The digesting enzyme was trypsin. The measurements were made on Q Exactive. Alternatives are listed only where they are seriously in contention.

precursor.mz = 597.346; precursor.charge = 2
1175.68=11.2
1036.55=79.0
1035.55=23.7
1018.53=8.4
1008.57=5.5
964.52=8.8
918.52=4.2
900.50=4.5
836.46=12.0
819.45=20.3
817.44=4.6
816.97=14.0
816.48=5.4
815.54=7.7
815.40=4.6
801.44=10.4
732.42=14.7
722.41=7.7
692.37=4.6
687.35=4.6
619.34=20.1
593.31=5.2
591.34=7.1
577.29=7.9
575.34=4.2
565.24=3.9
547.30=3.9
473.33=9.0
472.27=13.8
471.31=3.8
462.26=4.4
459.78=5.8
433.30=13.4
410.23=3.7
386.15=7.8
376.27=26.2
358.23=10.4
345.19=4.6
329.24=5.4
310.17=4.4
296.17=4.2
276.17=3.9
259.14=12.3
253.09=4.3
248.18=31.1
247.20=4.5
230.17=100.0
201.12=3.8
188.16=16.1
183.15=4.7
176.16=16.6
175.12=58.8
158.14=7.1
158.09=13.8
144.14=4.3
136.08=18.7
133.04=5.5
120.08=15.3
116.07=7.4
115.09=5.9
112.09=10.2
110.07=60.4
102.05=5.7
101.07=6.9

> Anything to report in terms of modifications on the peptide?
Yes, record a TMT 6/10/11-plex tag on the N-terminus.

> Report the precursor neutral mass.
By the relation M = (m/z − 1.00728) × 2, M is 1192.677 Da.

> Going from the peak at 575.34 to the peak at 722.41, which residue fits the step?
Subtraction gives 147.07, which matches the residue mass of phenylalanine (F) (147.07).

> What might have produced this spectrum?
{"[TMT6plex]-QNFISVTR": "99%"}

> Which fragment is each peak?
[(230.17, "whole tag"), (175.12, "y1"), (819.45, "b5"), (619.34, "b3"), (120.08, "F immonium"), (732.42, "b4"), (472.27, "b2"), (158.09, "y1-NH3"), (259.14, "y2-NH3"), (836.46, "y7"), (358.23, "b1"), (801.44, "b5-H2O"), (112.09, "R-NH3 immonium"), (722.41, "y6"), (591.34, "a3"), (101.07, "Q immonium"), (900.50, "b6-H2O"), (462.26, "y4"), (918.52, "b6"), (575.34, "y5"), (276.17, "y2")]

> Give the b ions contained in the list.
b1, b2, b3, b4, b5 and b6.

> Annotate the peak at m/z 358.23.
The peak at m/z 358.23 is assigned to b1, which represents the first residue (Q), charge 1+.

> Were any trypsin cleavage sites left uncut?
It has none.